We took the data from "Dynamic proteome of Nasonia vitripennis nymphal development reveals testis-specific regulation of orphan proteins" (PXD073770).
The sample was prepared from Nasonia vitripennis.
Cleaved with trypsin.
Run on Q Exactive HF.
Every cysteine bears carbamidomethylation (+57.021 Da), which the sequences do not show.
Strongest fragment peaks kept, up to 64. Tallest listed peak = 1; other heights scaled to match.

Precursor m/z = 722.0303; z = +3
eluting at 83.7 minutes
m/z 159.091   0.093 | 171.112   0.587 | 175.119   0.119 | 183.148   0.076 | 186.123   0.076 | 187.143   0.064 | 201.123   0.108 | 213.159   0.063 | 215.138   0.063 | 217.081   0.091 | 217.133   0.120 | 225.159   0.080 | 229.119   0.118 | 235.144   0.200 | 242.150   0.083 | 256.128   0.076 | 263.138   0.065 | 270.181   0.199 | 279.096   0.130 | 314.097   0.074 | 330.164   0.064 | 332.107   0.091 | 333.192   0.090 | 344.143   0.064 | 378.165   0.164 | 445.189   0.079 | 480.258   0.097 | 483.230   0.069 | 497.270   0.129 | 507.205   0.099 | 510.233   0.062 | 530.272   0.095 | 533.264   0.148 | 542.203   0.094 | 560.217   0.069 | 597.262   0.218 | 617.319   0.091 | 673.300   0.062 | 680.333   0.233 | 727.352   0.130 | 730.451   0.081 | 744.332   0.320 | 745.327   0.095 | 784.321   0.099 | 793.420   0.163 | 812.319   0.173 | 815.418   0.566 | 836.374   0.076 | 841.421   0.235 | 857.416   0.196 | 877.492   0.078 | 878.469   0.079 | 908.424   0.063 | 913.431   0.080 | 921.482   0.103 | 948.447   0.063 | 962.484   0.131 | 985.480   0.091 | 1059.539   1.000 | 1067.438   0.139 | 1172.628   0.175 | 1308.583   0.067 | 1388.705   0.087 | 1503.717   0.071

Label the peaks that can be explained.
333.192 = y(2)+ +WK, 480.258 = y(3)+ +F, 617.319 = y(4)+ +H, 815.418 = y(6)+ +PT, 962.484 = y(7)+ +F, 1059.539 = y(8)+ +P, 530.272 = y(8)++, 1172.628 = y(9)+ +L, 1388.705 = y(11)+ +SE, 1503.717 = y(12)+ +D, 171.112 = b(2)+ +AV, 270.181 = b(3)+ +V, 857.416 = y(14)-H2O++, 314.097 = internal DSE-H2O, 330.164 = internal SEL, 332.107 = internal DSE, 344.143 = internal DLD, 378.165 = internal VYD, 445.189 = internal LDSE, 507.205 = internal YDLD, 727.352 = internal PFPTHF, 159.091 = immonium W

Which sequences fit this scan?
AVVYDLDSELPFPTHFWK (99%)

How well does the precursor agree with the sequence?
The calculated m/z comes out at 722.0298, for an error of +0.6 ppm.